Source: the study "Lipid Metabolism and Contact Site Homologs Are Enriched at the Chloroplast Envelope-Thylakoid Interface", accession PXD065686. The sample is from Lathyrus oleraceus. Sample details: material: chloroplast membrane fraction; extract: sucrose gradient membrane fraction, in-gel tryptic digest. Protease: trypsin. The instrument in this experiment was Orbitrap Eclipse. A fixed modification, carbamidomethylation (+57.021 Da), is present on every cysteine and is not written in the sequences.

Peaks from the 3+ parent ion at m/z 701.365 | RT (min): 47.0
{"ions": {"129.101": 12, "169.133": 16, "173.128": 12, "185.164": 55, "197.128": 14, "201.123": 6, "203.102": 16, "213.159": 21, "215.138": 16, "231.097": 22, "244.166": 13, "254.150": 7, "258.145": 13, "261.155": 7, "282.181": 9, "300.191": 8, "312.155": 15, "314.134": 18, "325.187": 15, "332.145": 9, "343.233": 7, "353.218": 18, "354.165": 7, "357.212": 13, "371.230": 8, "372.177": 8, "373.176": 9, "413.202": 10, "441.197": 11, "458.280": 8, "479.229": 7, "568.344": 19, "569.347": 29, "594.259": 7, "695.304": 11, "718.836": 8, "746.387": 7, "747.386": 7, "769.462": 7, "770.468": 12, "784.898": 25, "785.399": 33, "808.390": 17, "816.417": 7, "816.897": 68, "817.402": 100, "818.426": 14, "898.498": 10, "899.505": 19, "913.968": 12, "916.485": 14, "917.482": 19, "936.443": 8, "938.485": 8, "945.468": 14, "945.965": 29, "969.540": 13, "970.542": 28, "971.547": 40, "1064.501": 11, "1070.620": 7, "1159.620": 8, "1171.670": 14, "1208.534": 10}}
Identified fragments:
261.16: y2
479.23: y4
594.26: y5
695.30: y6
808.39: y7
936.44: y8
1064.50: y9
718.84: y12(2+)
816.90: y14(2+)
945.47: y17(2+)
213.16: b2
300.19: b3
371.23: b4
129.10: y1-H2O
784.90: y14-CH4SO(2+)
282.18: b3-H2O
353.22: b4-H2O
185.16: a2
343.23: a4
258.15: internal-SAV
312.16: internal-PVD
441.20: internal-PVDE
785.40: y14-CH4SO(2+) isotope
817.40: y14(2+) isotope
945.97: y17(2+) isotope
Best candidate: VISAVPVDEKQQLTDM[+15.9949]ANK
Certainty: 99%
Molecular formula: C89H152N24O32S | Theoretical neutral mass: 2101.0725 Da | Explained intensity: 50% | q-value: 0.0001